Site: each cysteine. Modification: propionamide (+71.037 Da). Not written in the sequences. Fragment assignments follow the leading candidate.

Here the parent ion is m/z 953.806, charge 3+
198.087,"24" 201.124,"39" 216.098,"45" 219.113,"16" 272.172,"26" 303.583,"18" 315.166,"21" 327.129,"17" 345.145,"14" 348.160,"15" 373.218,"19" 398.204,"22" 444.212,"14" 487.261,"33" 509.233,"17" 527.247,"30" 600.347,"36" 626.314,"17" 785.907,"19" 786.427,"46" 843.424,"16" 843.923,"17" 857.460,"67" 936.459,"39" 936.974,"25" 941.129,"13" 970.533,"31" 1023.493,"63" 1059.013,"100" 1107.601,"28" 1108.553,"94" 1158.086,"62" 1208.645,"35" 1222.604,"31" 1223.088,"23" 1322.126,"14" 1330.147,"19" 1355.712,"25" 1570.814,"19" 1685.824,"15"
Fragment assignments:
mz,ion
272.172,y2
373.218,y3
487.261,y4
600.347,y5
786.427,y6
857.460,y7
970.533,y8
1107.601,y9
1208.645,y10
1355.712,y11
1570.814,y13
785.907,y13(2+)
1685.824,y14
843.424,y14(2+)
936.459,y16(2+)
1023.493,y17(2+)
1059.013,y18(2+)
1108.553,y19(2+)
1158.086,y20(2+)
1222.604,y21(2+)
1330.147,y23(2+)
201.124,b2
315.166,b3
398.204,b4-18
527.247,b5-18
626.314,b6-18
198.087,internal-NT-18
216.098,internal-NT
444.212,internal-NTEV
843.923,y14(2+) iso1
Proposed peptide: SINTEVVACSVDSQFTHLAWINTPR - confident, 99%
Modified residues: only the fixed ones
Calculated monoisotopic mass: 2858.4021 Da
Intensity explained: 86%
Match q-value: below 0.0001
Source protein: Peroxiredoxin-4 (PRDX4, Q9BGI2)
Location: 143-167
Taxon: Bos taurus
Precursor neutral mass: 2858.396 Da
Residues whose order the peaks leave open: S1-I2, S10-V11, S13-Q14, P24-R25

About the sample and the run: In terms of species, the sample is from Bos taurus. Sample details: strain: German Holstein; material: kidney cortex and medulla; medium: total mixed ration, 15% crude protein. Digestion was done with trypsin. The instrument was Q Exactive HF.